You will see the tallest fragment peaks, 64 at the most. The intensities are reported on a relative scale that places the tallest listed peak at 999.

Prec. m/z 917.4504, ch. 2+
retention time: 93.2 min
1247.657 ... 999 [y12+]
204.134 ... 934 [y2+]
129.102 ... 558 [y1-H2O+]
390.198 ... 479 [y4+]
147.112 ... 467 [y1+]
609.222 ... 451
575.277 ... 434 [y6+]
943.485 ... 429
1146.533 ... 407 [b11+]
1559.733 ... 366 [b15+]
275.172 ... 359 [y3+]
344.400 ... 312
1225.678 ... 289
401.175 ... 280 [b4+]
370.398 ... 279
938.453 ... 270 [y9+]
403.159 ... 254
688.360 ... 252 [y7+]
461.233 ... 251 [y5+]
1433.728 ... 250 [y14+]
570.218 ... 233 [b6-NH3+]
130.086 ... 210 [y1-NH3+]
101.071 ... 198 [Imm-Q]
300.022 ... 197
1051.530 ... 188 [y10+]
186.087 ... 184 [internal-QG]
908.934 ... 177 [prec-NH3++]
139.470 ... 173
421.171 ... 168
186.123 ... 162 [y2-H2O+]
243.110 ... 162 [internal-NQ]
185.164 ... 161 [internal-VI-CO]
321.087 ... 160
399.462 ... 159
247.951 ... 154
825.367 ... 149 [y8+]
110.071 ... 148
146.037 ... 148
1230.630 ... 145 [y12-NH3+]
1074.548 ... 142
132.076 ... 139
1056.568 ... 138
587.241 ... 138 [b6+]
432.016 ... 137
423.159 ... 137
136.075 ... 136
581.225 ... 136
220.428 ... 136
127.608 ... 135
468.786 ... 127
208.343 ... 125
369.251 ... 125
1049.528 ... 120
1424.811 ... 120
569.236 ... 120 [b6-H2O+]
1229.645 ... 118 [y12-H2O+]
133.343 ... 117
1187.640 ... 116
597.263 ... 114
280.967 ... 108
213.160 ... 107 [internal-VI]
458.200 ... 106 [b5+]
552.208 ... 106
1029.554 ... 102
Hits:
1) ASNQGEPVILDINADAGK with a sodium ion in place of a proton (+21.982 Da) (unlocalised) (90%)
Protein: Septum site-determining protein MinD (minD, P0AEZ5)
Residues: 220-237

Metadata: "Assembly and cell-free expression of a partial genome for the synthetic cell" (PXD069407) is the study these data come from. Sample conditions: material: cell-free expression reaction (PURE system); time: 16 h at 37 °C; extract: tryptic digest. enzyme=trypsin. Note that the instrument was Q Exactive.